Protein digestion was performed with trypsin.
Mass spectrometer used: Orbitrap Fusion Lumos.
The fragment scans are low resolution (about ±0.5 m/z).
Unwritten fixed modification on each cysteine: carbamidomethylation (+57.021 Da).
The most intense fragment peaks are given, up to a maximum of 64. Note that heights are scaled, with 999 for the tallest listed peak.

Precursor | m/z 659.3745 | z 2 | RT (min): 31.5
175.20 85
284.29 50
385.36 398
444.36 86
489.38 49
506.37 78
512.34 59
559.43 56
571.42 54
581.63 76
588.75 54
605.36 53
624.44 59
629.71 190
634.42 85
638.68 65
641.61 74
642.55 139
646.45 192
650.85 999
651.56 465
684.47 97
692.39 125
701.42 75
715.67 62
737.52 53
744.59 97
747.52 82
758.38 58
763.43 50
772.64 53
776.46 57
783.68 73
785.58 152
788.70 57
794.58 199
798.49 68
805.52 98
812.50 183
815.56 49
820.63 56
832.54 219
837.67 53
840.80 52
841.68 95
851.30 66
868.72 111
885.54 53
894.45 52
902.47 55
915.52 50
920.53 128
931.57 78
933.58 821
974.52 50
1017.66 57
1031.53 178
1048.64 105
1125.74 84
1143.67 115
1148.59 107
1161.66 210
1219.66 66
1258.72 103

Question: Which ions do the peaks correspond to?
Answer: 650.85 precursor-H2O²⁺; 933.58 y_7; 385.36 b_3; 1161.66 y_9; 794.58 b_6-H2O; 812.50 b_6; 1031.53 y_8-NH3; 1143.67 b_9; 1048.64 y_8; 684.47 b_5; 175.20 y_1; 634.42 y_5; 1125.74 b_9-H2O; 747.52 y_6; 506.37 y_4; 571.42 b_4; 915.52 y_7-H2O; 489.38 y_4-NH3

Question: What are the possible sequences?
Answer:
* RLDWIKPFSR [99%]